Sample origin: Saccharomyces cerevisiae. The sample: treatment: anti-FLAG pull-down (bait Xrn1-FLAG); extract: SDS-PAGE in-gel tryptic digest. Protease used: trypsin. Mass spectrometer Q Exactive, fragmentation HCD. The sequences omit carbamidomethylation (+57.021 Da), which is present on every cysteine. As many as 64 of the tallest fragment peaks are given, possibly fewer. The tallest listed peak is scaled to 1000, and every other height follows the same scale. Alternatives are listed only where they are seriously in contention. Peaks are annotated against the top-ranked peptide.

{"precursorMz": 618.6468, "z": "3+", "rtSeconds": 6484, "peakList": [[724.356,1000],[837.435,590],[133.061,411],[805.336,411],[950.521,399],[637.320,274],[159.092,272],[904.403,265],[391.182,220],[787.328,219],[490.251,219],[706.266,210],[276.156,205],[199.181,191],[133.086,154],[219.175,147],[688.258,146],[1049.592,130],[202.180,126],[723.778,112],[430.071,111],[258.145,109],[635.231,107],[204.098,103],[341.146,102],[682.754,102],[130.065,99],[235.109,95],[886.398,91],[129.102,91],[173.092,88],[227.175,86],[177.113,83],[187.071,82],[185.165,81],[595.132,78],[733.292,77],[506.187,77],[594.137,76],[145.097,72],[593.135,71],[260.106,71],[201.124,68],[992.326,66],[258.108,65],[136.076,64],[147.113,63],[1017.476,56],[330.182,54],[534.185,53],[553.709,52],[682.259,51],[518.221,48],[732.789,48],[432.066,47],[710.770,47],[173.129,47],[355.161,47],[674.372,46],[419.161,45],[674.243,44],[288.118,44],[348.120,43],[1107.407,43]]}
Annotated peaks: y1 = 147.113; y2 = 276.156; y3 = 391.182; y4 = 490.251; y5 = 637.320; y6 = 724.356; y7 = 837.435; y8 = 950.521; y9 = 1049.592; b2 = 173.092; b3 = 288.118; b4 = 506.187; b5 = 635.231; b6 = 706.266; b7 = 805.336; b8 = 904.403; b9 = 1017.476; y1-H2O = 129.102; y2-H2O = 258.145; b6-H2O = 688.258; b7-H2O = 787.328; b8-H2O = 886.398; a2 = 145.097; int IS-CO = 173.129; int AD = 187.071; int LI-CO = 199.181; int IS = 201.124; int LI = 227.175; int SF = 235.109; int W(diox)E = 348.120; int W(diox)EAV = 518.221; int ADW(diox)E = 534.185; immonium W = 159.092
Rank 1: TADW(diox)EAVVLISFVDEK
Reliability: strong
Chemical formula: C84H128N18O29
Calculated mass: 1852.9095 Da
Precursor error: +4.9 ppm
Cleavages seen: 14 of 15
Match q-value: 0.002
Species: Saccharomyces cerevisiae
Measured neutral mass: 1852.919 Da